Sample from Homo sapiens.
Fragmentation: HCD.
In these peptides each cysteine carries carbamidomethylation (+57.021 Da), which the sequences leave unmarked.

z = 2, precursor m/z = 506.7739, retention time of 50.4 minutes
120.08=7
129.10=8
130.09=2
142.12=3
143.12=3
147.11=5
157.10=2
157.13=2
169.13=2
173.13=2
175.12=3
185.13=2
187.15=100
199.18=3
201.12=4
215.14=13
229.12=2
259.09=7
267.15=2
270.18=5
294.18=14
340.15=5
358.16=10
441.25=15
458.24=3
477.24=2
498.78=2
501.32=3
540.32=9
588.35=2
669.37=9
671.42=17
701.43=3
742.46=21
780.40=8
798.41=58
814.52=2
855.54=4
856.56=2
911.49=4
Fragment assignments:
147.11  y1 +K
294.18  y2 +F
441.25  y3 +F
540.32  y4 +V
669.37  y5 +E
798.41  y6 +E
911.49  y7 +I
215.14  b2 +TI
129.10  y1-H2O
130.09  y1-NH3
780.40  y6-H2O
187.15  a2
201.12  int. EV-CO
229.12  int. EV
259.09  int. EE
340.15  int. EEV-H2O
358.16  int. EEV
120.08  imm. F
Best hit: TIEEVFFK
Match probability: 99%
Alternatives: none
Formula: C49H73N9O14
Monoisotopic mass: 1011.5277 Da
Source protein: Nuclear receptor subfamily 2 group E member 1 (NR2E1, Q9Y466)
Position in protein: 357-364
Precursor neutral mass: 1011.533 Da
Order not fixed by the main ion series: none